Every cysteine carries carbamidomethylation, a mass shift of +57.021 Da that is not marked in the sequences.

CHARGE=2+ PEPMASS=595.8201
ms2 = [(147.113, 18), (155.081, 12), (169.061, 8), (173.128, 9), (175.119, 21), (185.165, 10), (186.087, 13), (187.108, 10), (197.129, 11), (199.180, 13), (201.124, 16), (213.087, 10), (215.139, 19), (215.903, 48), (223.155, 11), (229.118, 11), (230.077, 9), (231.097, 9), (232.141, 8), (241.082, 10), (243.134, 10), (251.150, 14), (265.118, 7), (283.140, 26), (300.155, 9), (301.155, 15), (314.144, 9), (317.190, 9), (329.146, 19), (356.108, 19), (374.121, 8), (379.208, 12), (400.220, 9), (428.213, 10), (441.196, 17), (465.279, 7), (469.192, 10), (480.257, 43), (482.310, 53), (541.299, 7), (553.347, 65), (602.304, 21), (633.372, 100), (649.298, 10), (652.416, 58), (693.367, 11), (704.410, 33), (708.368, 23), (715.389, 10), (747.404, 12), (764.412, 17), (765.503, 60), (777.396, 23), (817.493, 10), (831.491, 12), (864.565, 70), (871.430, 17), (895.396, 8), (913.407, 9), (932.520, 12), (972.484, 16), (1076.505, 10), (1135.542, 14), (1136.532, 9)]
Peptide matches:
1. GQQLAWNFVK [90%]
Modifications: none
Molecular formula: C56H83N15O14
Monoisotopic mass: 1189.6244 Da
Precursor error: +1.1 ppm
Share of listed intensity explained: 10%
Bond coverage: 5 of 9
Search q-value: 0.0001
Source protein: Endoplasmic reticulum aminopeptidase 2 (ERAP2, A6QPT7)
Position in protein: 862-871
Organism: Bos taurus
Precursor neutral mass: 1189.626 Da
Order taken from the database: G1-Q2, W6-V9
Ion assignments: b5-H2O 480.257 | y1 147.113 | y6 764.412 | b2 186.087 | y5 693.367 | b3 314.144 | b2-NH3 169.061
Likely interfering peptide: EEDLAPFTLR, charge 2, m/z 595.81; its peaks: y1 175.119 | b3 374.121 | y5 633.372 | y6 704.410 | y7 817.493 | y8 932.520

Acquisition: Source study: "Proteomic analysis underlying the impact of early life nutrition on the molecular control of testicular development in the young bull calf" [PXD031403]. The sample was taken from Bos taurus. Conditions of this sample: material: testes parenchyma. Enzyme: trypsin. Tandem mass spectra were obtained on Q Exactive by means of HCD fragmentation.